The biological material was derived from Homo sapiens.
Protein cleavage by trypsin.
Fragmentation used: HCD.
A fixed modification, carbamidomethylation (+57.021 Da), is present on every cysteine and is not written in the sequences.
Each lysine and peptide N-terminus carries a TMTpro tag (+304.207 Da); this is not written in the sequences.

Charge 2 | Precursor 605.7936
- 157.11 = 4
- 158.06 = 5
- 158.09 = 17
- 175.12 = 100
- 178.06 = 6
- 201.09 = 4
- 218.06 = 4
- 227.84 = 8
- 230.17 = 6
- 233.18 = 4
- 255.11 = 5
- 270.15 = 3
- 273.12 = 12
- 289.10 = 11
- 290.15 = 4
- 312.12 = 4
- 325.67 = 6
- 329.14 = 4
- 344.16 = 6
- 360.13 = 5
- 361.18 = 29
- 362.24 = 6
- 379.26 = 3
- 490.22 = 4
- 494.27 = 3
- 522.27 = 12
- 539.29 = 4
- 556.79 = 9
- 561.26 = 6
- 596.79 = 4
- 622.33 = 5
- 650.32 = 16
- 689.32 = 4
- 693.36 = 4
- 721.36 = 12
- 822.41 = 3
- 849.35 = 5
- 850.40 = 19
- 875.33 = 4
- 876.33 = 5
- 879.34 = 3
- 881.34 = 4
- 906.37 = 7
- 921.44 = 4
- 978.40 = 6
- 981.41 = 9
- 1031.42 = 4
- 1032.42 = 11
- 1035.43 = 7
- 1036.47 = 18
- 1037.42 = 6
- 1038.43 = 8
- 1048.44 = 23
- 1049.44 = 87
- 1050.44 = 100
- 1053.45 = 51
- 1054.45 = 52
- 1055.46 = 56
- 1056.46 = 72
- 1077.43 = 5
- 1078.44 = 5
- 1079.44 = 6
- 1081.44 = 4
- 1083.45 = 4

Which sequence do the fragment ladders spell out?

The precursor sits at m/z 605.7936 with charge 2+, so the neutral mass is 1209.573 Da.

y ions in order from the C-terminus, measured from water plus a proton (19.018):
y1 175.12: +156.10 = R
y2 290.15: +115.03 = D
y3 361.18: +71.03 = A
y4 490.22: +129.04 = E
y5 561.26: +71.04 = A
y6 689.32: +128.06 = Q
y7 849.35: +160.03 = C(+57.02)
Gap from the last y ion to MH+: 361.23 = G with the terminal +304.21

The b ladder begins at 1.007 (a proton) and is read from the N-terminus:
b1 362.24: +361.23 = G with the terminal +304.21
b2 522.27: +160.03 = C(+57.02)
b3 650.32: +128.05 = Q
b4 721.36: +71.04 = A
b5 850.40: +129.04 = E
b6 921.44: +71.04 = A
b7 1036.47: +115.03 = D
Step from the final b ion to the whole peptide (MH+ - H2O): 156.10 = R

The peptide matched here is GCQAEADR; its mass is calculated as 1209.573 Da.

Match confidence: 0.99
Fragment assignments: 175.12 y_1; 290.15 y_2; 361.18 y_3; 490.22 y_4; 561.26 y_5; 689.32 y_6; 849.35 y_7; 362.24 b_1; 522.27 b_2; 650.32 b_3; 721.36 b_4; 850.40 b_5; 921.44 b_6; 1036.47 b_7; 157.11 y_1-H2O; 158.09 y_1-NH3; 273.12 y_2-NH3; 344.16 y_3-NH3; 494.27 a_2; 622.33 a_3; 693.36 a_4; 822.41 a_5; 596.79 prec-H2O²⁺; 329.14 int QAE; 360.13 int CQA